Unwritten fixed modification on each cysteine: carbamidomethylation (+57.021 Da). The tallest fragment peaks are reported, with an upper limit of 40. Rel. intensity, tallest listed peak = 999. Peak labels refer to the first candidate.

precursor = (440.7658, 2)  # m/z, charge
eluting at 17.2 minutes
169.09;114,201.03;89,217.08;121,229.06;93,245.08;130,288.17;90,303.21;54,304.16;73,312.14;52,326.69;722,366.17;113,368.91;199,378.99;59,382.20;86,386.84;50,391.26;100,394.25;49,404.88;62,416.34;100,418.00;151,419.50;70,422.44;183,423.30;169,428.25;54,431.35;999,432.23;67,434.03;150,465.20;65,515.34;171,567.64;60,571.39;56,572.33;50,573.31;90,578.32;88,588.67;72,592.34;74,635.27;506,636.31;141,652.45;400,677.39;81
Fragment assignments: 303.21 -> y3; 416.34 -> y4; 515.34 -> y5; 652.45 -> y6; 326.69 -> y6²⁺; 391.26 -> y7²⁺; 229.06 -> b2; 366.17 -> b3; 465.20 -> b4; 578.32 -> b5; 677.39 -> b6; 201.03 -> a2; 431.35 -> p-H2O²⁺
Proposed peptide: VEHVIVGK (high)
Chemical formula: C40H69N11O11
Precursor mass error: -0.9 ppm
Bond coverage: 6 of 7
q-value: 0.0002
Neutral mass: 879.517 Da

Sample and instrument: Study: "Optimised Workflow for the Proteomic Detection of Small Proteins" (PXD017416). Species of origin: Bacillus subtilis subsp. subtilis str. 168. Recorded for this sample: strain: 168 trp+; material: cells; extract: trypsin digest; method: LTQ Orbitrap Elite, CID. The enzyme used for digestion was trypsin. Fragmentation: CID. Fragment m/z values are accurate only to about 0.5.